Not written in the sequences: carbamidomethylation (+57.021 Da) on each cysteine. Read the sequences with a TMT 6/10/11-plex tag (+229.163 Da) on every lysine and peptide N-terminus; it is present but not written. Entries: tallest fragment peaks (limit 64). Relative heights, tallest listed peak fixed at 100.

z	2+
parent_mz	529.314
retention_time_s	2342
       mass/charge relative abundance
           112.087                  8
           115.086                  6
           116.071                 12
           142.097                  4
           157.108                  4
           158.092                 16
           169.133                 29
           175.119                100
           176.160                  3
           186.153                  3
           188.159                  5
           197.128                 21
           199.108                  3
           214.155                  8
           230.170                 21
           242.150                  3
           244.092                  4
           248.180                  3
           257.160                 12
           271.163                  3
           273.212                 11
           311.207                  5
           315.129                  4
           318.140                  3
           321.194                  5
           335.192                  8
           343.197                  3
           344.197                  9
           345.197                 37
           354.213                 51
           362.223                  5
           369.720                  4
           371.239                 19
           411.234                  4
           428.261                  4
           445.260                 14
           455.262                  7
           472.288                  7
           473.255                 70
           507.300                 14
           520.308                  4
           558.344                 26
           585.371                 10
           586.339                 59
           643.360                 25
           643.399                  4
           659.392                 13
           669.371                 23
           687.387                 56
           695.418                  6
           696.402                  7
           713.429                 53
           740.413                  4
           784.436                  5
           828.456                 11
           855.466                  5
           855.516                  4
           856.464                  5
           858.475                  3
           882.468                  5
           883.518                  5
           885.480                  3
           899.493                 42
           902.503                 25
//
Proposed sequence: DQLTPVR
Probability correct: 99%
Mods: only the fixed ones
Elemental formula: C43[13C]4H81N12[15N]O14
Matched intensity: 73%
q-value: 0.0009
Organism: Drosophila melanogaster
Stretches of unproven order: none
Identified fragments: 112.087 imm. R-NH3; 157.108 y1-H2O; 158.092 y1-NH3; 169.133 internal-PV-CO; 175.119 y1; 197.128 internal-PV; 199.108 internal-TP; 214.155 internal-QL-CO; 230.170 whole tag; 242.150 internal-QL; 257.160 y2-NH3; 343.197 internal-QLT; 345.197 b1; 354.213 y3-NH3; 371.239 y3; 445.260 a2; 455.262 y4-NH3; 472.288 y4; 473.255 b2; 520.308 prec-H2O 2+; 558.344 a3; 585.371 y5; 586.339 b3; 659.392 a4; 669.371 b4-H2O; 687.387 b4; 695.418 y6-H2O; 696.402 y6-NH3; 713.429 y6; 784.436 b5

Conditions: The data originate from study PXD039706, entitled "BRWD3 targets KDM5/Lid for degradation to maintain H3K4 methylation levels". The sample analysed here came from Drosophila melanogaster. The sample: material: embryos; time: 18-24 h after egg laying; extract: anti-HA immunoprecipitation; mixed conditions: BRWD3-HA IP and Oregon-R control IP, 3 replicates each. The enzyme used for digestion was trypsin. Spectra from Orbitrap Fusion, fragmentation method HCD.